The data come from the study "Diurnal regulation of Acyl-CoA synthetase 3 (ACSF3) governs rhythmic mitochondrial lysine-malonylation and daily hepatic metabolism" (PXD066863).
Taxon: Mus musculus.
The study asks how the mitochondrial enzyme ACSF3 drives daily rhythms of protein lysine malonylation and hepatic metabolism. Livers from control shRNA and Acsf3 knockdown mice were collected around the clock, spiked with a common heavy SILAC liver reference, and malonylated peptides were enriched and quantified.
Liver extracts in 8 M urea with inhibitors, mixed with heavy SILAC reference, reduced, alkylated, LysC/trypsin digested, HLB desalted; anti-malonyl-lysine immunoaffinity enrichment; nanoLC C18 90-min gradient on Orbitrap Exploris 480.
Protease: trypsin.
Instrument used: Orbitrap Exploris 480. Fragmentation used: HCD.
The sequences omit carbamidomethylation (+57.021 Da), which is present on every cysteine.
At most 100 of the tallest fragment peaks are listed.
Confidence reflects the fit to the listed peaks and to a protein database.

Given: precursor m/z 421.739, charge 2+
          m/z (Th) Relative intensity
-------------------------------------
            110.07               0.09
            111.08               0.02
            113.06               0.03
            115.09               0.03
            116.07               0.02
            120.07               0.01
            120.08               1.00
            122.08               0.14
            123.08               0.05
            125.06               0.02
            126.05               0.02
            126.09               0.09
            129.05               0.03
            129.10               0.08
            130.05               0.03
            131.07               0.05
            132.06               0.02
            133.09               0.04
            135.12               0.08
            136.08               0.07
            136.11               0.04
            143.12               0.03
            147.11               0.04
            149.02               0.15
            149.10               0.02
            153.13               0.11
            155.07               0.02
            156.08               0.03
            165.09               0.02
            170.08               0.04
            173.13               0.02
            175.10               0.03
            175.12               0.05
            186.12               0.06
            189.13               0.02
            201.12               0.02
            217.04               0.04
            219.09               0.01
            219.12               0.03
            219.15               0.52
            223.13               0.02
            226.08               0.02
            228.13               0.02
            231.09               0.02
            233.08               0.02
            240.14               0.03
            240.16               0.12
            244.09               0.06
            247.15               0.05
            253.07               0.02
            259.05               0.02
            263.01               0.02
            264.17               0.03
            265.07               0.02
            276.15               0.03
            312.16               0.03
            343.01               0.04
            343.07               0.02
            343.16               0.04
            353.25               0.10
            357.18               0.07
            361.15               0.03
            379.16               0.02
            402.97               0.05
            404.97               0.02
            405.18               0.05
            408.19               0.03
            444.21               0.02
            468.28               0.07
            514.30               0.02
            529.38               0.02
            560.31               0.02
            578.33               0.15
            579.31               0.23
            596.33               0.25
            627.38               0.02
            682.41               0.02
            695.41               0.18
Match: FVQDLSK[Label:13C(6)]
Posterior probability: 99%
Calculated monoisotopic mass: 841.4641 Da
Matched intensity: 60%
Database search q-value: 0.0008
Protein's organism: Mus musculus
Measured neutral mass: 841.463 Da
Peaks accounted for: y1 (153.13), y2 (240.16), y3 (353.25), y4 (468.28), y5 (596.33), y6 (695.41), b2 (247.15), y1-H2O (135.12), y1-NH3 (136.11), y5-H2O (578.33), y5-NH3 (579.31), a2 (219.15), int LS (201.12), int VQ (228.13), int QD (244.09), int VQD (343.16), int QDL (357.18), int QDLS (444.21), immonium F (120.08)